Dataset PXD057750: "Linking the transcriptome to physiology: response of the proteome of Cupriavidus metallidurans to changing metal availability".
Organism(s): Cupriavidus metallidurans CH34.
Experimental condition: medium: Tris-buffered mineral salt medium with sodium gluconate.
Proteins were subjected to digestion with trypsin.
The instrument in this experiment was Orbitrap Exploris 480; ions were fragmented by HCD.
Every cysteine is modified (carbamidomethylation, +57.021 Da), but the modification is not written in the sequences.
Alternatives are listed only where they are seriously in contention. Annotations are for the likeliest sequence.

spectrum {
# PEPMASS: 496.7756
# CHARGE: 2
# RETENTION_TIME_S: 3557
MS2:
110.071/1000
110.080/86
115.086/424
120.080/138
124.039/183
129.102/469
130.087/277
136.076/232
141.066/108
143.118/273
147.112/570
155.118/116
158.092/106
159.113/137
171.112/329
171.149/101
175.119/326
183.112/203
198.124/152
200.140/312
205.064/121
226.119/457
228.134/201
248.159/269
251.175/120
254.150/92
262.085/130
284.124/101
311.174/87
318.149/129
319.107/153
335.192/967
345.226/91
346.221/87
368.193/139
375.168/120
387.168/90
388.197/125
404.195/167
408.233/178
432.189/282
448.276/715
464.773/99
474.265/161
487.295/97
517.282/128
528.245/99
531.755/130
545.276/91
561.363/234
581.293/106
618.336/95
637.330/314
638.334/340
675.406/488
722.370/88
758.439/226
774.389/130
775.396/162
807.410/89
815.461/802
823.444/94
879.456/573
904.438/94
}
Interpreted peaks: y3 at 335.192, y8-CH4SO at 815.461, y4 at 448.276, y8 at 879.456, y1 at 147.112, y6 at 675.406, y1-H2O at 129.102, b2 at 171.112, b4 at 432.189, y1-NH3 at 130.087, a2 at 143.118, y2 at 248.159, y5 at 561.363, y7-CH4SO at 758.439, a4 at 404.195, int(GM[+15.9949]N) at 319.107, b4-CH4SO at 368.193, b3 at 318.149, a5 at 517.282, int(M[+15.9949]NI) at 375.168, b5-NH3 at 528.245, precursor-CH4SO²⁺ at 464.773, b3-CH4SO at 254.150, b5 at 545.276
ID: LGM[+15.9949]NIISTK
Assignment confidence: near certain, 99%
PTMs: oxidation on M3
Bond coverage: 8 of 8
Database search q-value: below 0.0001
From protein: Glutamate and aspartate transporter subunit periplasmic-binding component of ABC superfamily (gltI, Q1LRE1)
Species: Cupriavidus metallidurans
Measured neutral mass: 991.537 Da
Residues whose order the peaks leave open: none